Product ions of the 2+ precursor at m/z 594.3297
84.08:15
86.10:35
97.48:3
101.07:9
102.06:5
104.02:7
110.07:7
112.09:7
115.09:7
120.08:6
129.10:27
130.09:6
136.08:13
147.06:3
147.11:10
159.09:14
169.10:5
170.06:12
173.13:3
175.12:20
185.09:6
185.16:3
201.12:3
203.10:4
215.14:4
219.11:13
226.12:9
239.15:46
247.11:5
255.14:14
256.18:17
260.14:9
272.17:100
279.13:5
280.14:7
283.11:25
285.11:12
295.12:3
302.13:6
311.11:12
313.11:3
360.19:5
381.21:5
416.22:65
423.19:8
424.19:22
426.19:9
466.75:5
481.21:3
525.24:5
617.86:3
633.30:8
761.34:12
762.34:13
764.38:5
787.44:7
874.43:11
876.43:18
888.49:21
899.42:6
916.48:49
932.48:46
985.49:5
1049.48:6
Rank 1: VRPAYSLEPR 0.99
Error: -0.8 ppm | Bond coverage: 4 of 9 | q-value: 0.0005 | Protein match: RNA-binding protein 15 (Rbm15, Q0VBL3) | Residues: 338-347 | Protein's organism: Mus musculus | Precursor neutral mass: 1186.645 Da | Stretches of unproven order: V1-R2, P3-L7
Marked peaks:
84.08:15 <n/a>
86.10:35 <imm. L/I>
97.48:3 <n/a>
101.07:9 <n/a>
102.06:5 <imm. E>
104.02:7 <n/a>
110.07:7 <n/a>
112.09:7 <imm. R-NH3>
115.09:7 <n/a>
120.08:6 <n/a>
129.10:27 <n/a>
130.09:6 <n/a>
136.08:13 <imm. Y>
147.06:3 <n/a>
147.11:10 <n/a>
159.09:14 <n/a>
169.10:5 <int(PA)>
170.06:12 <n/a>
173.13:3 <int(SL-CO)>
175.12:20 <y1>
185.09:6 <n/a>
185.16:3 <n/a>
201.12:3 <int(SL)>
203.10:4 <n/a>
215.14:4 <n/a>
219.11:13 <n/a>
226.12:9 <n/a>
239.15:46 <b2-NH3>
247.11:5 <n/a>
255.14:14 <y2-NH3>
256.18:17 <b2>
260.14:9 <n/a>
272.17:100 <y2>
279.13:5 <n/a>
280.14:7 <n/a>
283.11:25 <n/a>
285.11:12 <n/a>
295.12:3 <n/a>
302.13:6 <n/a>
311.11:12 <n/a>
313.11:3 <n/a>
360.19:5 <n/a>
381.21:5 <n/a>
416.22:65 <n/a>
423.19:8 <n/a>
424.19:22 <n/a>
426.19:9 <n/a>
466.75:5 <y8++>
481.21:3 <n/a>
525.24:5 <n/a>
617.86:3 <n/a>
633.30:8 <n/a>
761.34:12 <n/a>
762.34:13 <n/a>
764.38:5 <n/a>
787.44:7 <b7>
874.43:11 <n/a>
876.43:18 <n/a>
888.49:21 <a8>
899.42:6 <n/a>
916.48:49 <b8>
932.48:46 <y8>
985.49:5 <n/a>
1049.48:6 <n/a>

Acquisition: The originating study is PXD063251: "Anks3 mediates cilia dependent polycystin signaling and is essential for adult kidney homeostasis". Biological source: Mus musculus. Protein cleavage by trypsin. Source instrument: Q Exactive Plus.